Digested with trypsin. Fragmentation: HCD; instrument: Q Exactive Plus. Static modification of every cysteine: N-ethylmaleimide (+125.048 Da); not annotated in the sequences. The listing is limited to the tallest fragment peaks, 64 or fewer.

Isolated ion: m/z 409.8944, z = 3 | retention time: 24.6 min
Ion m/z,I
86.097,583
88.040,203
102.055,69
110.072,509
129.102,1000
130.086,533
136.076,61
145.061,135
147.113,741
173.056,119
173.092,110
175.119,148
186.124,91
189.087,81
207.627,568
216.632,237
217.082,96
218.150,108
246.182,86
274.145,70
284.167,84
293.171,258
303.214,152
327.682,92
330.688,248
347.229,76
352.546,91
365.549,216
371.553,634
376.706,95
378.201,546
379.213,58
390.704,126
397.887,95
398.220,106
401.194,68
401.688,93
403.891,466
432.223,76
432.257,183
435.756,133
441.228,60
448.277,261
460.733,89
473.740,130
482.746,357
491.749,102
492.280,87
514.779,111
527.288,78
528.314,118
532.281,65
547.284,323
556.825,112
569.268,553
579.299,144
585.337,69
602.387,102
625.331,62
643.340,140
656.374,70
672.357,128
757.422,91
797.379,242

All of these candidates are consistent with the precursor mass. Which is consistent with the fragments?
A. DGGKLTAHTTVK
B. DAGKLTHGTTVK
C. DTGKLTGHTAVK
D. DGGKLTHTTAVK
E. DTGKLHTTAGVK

Answer: A, DGGKLTAHTTVK.

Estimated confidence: firm
Annotation: 86.097 imm. L/I | 88.040 a1 | 110.072 imm. H | 129.102 y1-H2O | 130.086 y1-NH3 | 145.061 a2 | 147.113 y1 | 173.056 b2 | 173.092 TA internal | 186.124 GK internal | 246.182 y2 | 284.167 y5-H2O(2+) | 293.171 y5(2+) | 347.229 y3 | 352.546 y10(3+) | 371.553 y11(3+) | 379.213 y7(2+) | 390.704 b8(2+) | 403.891 prec-H2O(3+) | 432.223 b9-H2O(2+) | 435.756 y8(2+) | 441.228 b9(2+) | 448.277 y4 | 482.746 b10-H2O(2+) | 491.749 b10(2+) | 528.314 y10(2+) | 532.281 b11-H2O(2+) | 556.825 y11(2+) | 585.337 y5 | 625.331 b7-H2O | 643.340 b7 | 656.374 y6 | 757.422 y7
Likely also present: AERPDIDEKR (3+), giving 175.119 y1 | 303.214 y2 | 432.257 y3 | 547.284 y4 | 569.268 b5 | 797.379 b7